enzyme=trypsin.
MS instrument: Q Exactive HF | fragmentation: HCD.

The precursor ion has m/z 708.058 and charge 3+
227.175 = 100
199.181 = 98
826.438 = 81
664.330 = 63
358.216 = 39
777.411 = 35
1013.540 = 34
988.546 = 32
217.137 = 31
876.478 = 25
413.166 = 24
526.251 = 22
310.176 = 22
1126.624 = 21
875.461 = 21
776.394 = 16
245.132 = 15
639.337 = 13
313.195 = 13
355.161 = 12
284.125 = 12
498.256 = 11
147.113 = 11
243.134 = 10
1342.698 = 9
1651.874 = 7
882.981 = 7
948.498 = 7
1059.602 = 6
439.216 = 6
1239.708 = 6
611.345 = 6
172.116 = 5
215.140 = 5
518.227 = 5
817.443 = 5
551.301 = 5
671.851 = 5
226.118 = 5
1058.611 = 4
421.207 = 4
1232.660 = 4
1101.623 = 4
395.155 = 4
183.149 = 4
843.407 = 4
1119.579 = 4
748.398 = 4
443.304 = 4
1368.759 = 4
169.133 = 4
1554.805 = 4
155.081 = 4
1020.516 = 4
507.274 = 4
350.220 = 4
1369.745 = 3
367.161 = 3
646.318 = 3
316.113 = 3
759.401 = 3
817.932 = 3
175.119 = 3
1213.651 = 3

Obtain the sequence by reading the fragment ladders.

The uncharged mass of the precursor at m/z 708.058 (3+) is 2121.152 Da.

Reading from the C-terminal end, the y series starts at water plus a proton (19.018):
y1 147.113: +128.095 = K
y2 310.176: +163.063 = Y
y3 439.216: +129.040 = E
y5 664.330: +225.114 = a mass that would fit P + Q
y6 777.411: +113.081 = L/I
y7 876.478: +99.067 = V
y8 1013.540: +137.062 = H
y9 1126.624: +113.084 = L/I
y10 1239.708: +113.084 = L/I
y11 1368.759: +129.051 = E
y13 1554.805: +186.046 = a mass that would fit A + D, or E + G
y14 1651.874: +97.069 = P
From the last y ion to the whole peptide (MH+): 470.29 = a gap, left open

b series read N-terminus first; origin at a proton (1.007):
b2 227.175: +226.168 = tentatively L/I + L/I
b3 358.216: +131.041 = M

Between the cleavages of b 358.216 and y 1651.874, by the precursor mass: 113.08 = L/I

These steps get as far as {226.168}MLP{186.046}ELLHVL{225.114}EYK, leaving the gaps open. L is written for L/I.

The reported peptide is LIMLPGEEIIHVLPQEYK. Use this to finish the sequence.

226.168 Da is LI, whose residues add up to 226.168.
186.046 Da is GE, whose residues add up to 186.064.
225.114 Da is PQ, whose residues add up to 225.111.
Calculated mass 2121.154 Da; observed 2121.152 Da.

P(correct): 0.99
Peak assignments:
- 147.11: y1
- 310.18: y2
- 439.22: y3
- 664.33: y5
- 777.41: y6
- 876.48: y7
- 1013.54: y8
- 507.27: y8^2
- 1126.62: y9
- 1239.71: y10
- 1368.76: y11
- 1554.81: y13
- 1651.87: y14
- 826.44: y14^2
- 882.98: y15^2
- 948.50: y16^2
- 227.18: b2
- 358.22: b3
- 421.21: y3-H2O
- 646.32: y5-H2O
- 759.40: y6-H2O
- 817.93: y14-NH3^2
- 199.18: a2
- 155.08: int(PG)
- 215.14: int(EI-CO)
- 217.14: int(IM-CO)
- 226.12: int(PQ)
- 243.13: int(EI)
- 245.13: int(IM)
- 284.13: int(PGE)
- 316.11: int(GEE)
- 350.22: int(IHV)
- 355.16: int(PQE)
- 413.17: int(PGEE)
- 518.23: int(PQEY)
- 526.25: int(PGEEI)
- 639.34: int(PGEEII)